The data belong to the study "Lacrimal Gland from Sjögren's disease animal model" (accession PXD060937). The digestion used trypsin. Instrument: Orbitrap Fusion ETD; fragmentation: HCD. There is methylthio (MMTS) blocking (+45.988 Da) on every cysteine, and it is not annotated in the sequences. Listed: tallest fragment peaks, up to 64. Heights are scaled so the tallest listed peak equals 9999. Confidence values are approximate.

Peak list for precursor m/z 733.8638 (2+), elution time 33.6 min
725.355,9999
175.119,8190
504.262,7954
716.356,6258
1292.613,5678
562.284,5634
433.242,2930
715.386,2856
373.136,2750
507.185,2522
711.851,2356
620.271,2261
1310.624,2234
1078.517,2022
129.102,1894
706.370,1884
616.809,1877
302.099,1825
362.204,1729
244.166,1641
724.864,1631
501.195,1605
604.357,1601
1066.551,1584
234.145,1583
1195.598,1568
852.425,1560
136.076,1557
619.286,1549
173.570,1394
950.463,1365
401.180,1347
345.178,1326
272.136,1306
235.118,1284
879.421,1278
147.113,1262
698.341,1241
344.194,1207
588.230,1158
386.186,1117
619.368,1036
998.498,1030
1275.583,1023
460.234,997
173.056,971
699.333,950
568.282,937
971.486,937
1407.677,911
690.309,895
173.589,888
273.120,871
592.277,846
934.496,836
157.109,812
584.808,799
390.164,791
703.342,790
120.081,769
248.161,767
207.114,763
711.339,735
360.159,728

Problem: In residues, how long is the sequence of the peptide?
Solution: The peptide is 12 residues long.

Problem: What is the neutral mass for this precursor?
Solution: 1465.713 Da, i.e. (m/z − 1.00728) × 2.

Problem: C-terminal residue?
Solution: It is arginine (R).

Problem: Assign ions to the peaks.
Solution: 175.119 -> y1; 852.425 -> y7; 1066.551 -> y9; 1195.598 -> y10; 1310.624 -> y11; 272.136 -> b2; 401.180 -> b3; 716.356 -> b6; 879.421 -> b7; 950.463 -> b8; 1078.517 -> b9; 1292.613 -> b11; 157.109 -> y1-18; 273.120 -> y2-17; 698.341 -> b6-18; 699.333 -> b6-17; 1275.583 -> b11-17; 724.864 -> precursor-18^2; 725.355 -> precursor-17^2; 136.076 -> Y immonium

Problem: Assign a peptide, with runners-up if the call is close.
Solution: RDETLTYAQVDR (secure, 99%)

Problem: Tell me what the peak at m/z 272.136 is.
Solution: m/z: 272.136 | Ion: b2 | Description: the first 2 residues (RD), charge 1+

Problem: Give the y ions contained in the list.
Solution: y1, y7, y9, y10 and y11.

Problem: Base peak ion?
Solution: Assignment for m/z 725.355: precursor-17^2, i.e. the whole peptide after loss of ammonia.

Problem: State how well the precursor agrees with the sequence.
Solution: Error in ppm: -2.1 (calculated m/z 733.8653).